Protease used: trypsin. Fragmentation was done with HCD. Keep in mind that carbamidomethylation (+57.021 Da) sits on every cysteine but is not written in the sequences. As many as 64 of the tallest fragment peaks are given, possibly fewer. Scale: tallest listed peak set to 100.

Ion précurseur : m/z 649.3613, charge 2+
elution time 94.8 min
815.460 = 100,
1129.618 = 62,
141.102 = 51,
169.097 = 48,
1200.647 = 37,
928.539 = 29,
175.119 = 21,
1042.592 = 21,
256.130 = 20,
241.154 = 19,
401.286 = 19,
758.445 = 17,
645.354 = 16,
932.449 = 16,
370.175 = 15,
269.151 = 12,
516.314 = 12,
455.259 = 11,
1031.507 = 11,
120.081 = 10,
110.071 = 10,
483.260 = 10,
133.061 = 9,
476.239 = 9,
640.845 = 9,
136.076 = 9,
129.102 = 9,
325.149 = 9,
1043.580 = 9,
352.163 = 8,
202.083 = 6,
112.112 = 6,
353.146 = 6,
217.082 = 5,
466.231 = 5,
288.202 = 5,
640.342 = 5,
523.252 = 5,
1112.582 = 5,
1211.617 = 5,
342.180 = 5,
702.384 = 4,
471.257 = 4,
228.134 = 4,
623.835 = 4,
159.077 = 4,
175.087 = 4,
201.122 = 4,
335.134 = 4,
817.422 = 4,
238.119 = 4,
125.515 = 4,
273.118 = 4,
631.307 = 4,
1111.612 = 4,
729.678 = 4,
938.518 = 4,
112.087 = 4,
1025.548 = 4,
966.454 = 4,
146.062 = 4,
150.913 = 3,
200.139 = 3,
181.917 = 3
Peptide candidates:
1. PASNLGLEDIIR, probability 0.99
Modifications: none
Molecular formula: C56H96N16O19
Precursor error: +3.3 ppm
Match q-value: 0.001
Taxon: Mus musculus
Measured neutral mass: 1296.708 Da
Residues whose order the peaks leave open: none
Marked peaks:
mz,ion
112.087,imm R-NH3
141.102,a2
159.077,internal AS
169.097,b2
175.119,y1
202.083,internal SN
228.134,a3
238.119,b3-H2O
256.130,b3
273.118,internal ASN
288.202,y2
352.163,b4-H2O
353.146,b4-NH3
370.175,b4
401.286,y3
455.259,a5
466.231,b5-NH3
483.260,b5
516.314,y4
523.252,b6-NH3
640.342,p-H2O²⁺
640.845,p-NH3²⁺
645.354,y5
758.445,y6
815.460,y7
928.539,y8
1025.548,y9-NH3
1042.592,y9
1111.612,y10-H2O
1112.582,y10-NH3
1129.618,y10
1200.647,y11